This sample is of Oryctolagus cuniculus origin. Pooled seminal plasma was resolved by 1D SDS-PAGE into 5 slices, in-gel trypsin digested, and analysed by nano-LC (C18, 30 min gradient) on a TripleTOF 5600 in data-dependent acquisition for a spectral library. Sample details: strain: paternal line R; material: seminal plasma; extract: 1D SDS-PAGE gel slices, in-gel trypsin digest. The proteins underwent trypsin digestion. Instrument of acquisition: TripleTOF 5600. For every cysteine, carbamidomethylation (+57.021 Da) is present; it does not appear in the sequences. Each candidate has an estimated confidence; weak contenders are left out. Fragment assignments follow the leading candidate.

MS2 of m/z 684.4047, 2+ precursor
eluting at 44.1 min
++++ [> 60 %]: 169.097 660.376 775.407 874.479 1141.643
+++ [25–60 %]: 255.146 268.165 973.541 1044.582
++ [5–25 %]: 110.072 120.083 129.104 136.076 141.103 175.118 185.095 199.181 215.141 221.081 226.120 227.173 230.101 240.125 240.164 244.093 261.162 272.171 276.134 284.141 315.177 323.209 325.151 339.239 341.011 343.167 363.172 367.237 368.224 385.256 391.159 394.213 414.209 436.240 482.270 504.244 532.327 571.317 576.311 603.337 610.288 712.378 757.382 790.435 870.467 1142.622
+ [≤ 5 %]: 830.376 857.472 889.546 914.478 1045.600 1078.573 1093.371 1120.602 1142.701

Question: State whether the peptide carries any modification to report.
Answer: No, none to report.

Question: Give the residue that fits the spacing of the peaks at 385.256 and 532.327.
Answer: Gap 147.071: phenylalanine (F), residue mass 147.068.

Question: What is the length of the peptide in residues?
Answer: 13 residues long.

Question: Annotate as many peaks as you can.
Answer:
* 775.41 = y7
* 660.38 = y6
* 874.48 = y8
* 169.10 = int. PA
* 1141.64 = y11
* 973.54 = y9
* 1044.58 = y10
* 255.15 = y2-NH3
* 268.17 = int. PAV
* 199.18 = a2
* 141.10 = int. PA-CO
* 244.09 = int. DGA
* 272.17 = y2
* 120.08 = imm(F)
* 391.16 = int. DGAF
* 571.32 = y11++
* 368.22 = y3-NH3
* 175.12 = y1
* 276.13 = int. GAF
* 227.17 = b2
* 385.26 = y3
* 261.16 = int. FL
* 532.33 = y4

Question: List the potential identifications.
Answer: IIPAVVDGAFLPR (0.99)

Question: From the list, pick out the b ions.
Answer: b2.

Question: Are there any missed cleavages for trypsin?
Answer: None present.

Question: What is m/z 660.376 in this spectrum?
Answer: The peak at m/z 660.376 belongs to y6, i.e. the last 6 residues (GAFLPR), charge 1+.